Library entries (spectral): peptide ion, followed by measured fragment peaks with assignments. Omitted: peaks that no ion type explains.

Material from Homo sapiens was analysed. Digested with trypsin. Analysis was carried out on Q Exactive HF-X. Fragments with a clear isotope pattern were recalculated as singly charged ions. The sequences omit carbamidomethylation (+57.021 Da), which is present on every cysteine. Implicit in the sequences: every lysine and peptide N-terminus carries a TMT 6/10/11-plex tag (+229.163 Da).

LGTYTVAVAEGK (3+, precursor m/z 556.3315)
102.055	70	E immonium
136.076	298	Y immonium
143.118	156	VA-CO internal
171.113	157	VA internal
173.092	84	AE-CO internal
201.087	95	AE internal
230.170	922	whole tag
315.259	52	a1
343.254	131	b1
376.276	721	y1
400.276	59	b2
433.297	949	y2
473.329	63	a3
501.324	297	b3
544.330	84	y3-H2O
562.340	590	y3
633.377	659	y4
636.392	58	a4
664.387	356	b4
732.449	147	y5
737.440	79	a5
747.424	866	b5-H2O
765.435	999	b5
803.484	71	y6
836.511	63	a6
846.497	67	b6-H2O
864.504	395	b6
935.541	458	b7
Match probability: 0.99

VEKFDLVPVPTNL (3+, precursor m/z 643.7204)
102.055	14	E immonium
120.081	68	F immonium
169.134	58	VP-CO internal
171.113	46	PT-CO internal
181.097	42	PT-H2O internal
197.129	33	VP internal
199.108	43	PT internal
216.098	22	TN internal
228.135	14	y2-H2O
229.119	55	y2-NH3
230.171	106	whole tag
246.145	54	y2
295.140	35	PTN-H2O internal
313.151	43	PTN internal
329.239	18	b1
330.163	18	y3-NH3
347.193	12	y3
427.219	20	y4-NH3
444.246	77	y4
458.281	13	b2
815.540	17	b3
1077.636	999	b5
1162.725	43	a6
1190.720	571	b6
1261.794	160	a7
1271.776	27	b7-H2O
1289.789	590	b7
1386.843	105	b8
1457.917	15	a9
1485.909	79	b9
Match probability: 0.99

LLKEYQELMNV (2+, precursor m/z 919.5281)
104.053	39	M immonium
136.076	39	Y immonium
215.103	62	y2-NH3
230.170	497	whole tag
232.129	65	y2
315.259	74	a1
343.254	135	b1
456.338	58	b2
813.596	76	b3
914.643	52	a4
942.639	183	b4
1077.709	77	a5
1105.702	123	b5
1205.767	117	a6
1233.762	368	b6
1334.809	318	a7
1362.805	999	b7
1447.894	132	a8
1475.889	354	b8
1606.930	77	b9
1838.059	30	parent
Match probability: 0.99

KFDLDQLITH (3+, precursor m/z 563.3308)
101.071	38	Q immonium
110.071	314	H immonium
120.081	55	F immonium
156.077	494	y1
215.139	14	IT internal
230.170	251	whole tag
239.114	118	y2-H2O
244.093	18	DQ internal
257.124	165	y2
357.177	19	LDQ internal
559.433	16	a1
587.428	27	b1
849.523	326	b3
962.607	49	b4
1077.635	999	b5
1177.698	259	a6
1205.694	787	b6
1290.782	95	a7
1318.778	156	b7
Match probability: 0.99

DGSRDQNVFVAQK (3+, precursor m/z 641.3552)
101.071	22	Q immonium
120.081	71	F immonium
230.170	322	whole tag
345.197	44	b1
376.276	173	y1
504.335	83	y2
575.372	229	y3
645.351	27	b4
674.440	101	y4
743.352	62	b5-NH3
760.379	109	b5
821.509	100	y5
871.410	46	b6-NH3
920.576	20	y6
974.485	51	a7
985.454	102	b7-NH3
1002.481	124	b7
1073.554	195	a8
1084.522	30	b8-NH3
1101.550	118	b8
1220.625	70	a9
1248.617	207	b9
1319.693	54	a10
1347.685	103	b10
1418.724	86	b11
1546.781	51	b12
1577.862	130	y12
1922.049	999	parent
Match probability: 0.99

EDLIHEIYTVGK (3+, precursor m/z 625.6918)
102.055	18	E immonium
110.071	909	H immonium
136.076	60	Y immonium
215.139	39	EI-CO internal
230.170	200	whole tag
239.114	35	HE-CO internal
243.134	16	EI internal
247.108	15	YT-H2O internal
249.098	42	HE-H2O internal
265.119	13	YT internal
267.109	108	HE internal
331.218	12	a1
359.213	28	b1
362.182	34	IHE-H2O internal
376.276	110	y1
380.193	36	IHE internal
433.297	457	y2
474.240	361	b2
532.366	226	y3
559.329	45	a3
587.324	526	b3
615.402	15	y4-H2O
633.414	273	y4
672.414	105	a4
700.409	999	b4
778.466	25	y5-H2O
796.477	271	y5
809.472	98	a5
837.467	652	b5
909.562	79	y6
938.515	88	a6
966.510	594	b6
1038.603	28	y7
1051.599	45	a7
1079.594	60	b7
1325.694	19	b9-H2O
Match probability: 0.99